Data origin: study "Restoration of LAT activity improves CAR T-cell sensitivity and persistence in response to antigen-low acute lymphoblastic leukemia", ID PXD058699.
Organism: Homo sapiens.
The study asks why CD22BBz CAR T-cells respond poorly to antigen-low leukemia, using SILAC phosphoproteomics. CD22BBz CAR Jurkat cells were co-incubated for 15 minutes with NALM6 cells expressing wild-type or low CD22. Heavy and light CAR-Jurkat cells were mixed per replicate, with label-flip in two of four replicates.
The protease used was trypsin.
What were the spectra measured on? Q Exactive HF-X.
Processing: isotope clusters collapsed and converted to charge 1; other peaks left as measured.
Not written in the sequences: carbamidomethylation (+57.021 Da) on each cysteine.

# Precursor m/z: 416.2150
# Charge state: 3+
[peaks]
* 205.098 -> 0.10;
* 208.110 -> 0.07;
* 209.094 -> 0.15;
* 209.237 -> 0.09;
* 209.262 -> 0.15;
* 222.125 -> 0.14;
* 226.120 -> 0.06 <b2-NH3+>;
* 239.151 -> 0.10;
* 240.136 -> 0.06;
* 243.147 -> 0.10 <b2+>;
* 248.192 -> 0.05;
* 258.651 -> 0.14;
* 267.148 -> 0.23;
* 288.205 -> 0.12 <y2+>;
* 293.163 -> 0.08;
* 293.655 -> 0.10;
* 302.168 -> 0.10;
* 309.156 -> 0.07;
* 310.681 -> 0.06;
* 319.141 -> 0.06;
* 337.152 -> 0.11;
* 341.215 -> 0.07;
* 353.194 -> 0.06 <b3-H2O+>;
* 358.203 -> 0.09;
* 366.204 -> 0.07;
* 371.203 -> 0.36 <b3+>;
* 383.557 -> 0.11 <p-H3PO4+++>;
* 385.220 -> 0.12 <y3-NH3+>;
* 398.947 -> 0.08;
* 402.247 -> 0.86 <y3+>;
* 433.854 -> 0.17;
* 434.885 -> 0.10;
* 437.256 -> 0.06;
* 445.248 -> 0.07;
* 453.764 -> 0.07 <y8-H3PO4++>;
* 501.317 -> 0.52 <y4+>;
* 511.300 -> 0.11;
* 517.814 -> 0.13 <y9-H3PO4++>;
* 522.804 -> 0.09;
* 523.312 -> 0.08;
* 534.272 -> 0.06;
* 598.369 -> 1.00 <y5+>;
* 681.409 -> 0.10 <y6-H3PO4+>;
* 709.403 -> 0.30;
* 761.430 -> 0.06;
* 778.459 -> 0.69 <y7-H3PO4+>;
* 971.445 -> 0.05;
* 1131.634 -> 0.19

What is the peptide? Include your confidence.
  NKQPT(ph)PVNIR 99%

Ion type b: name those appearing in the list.
b2 and b3.

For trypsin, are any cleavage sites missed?
Yes: after K2 (1 in all).

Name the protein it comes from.
Chromatin target of PRMT1 protein (CHTOP, Q9Y3Y2), residues 29 to 38.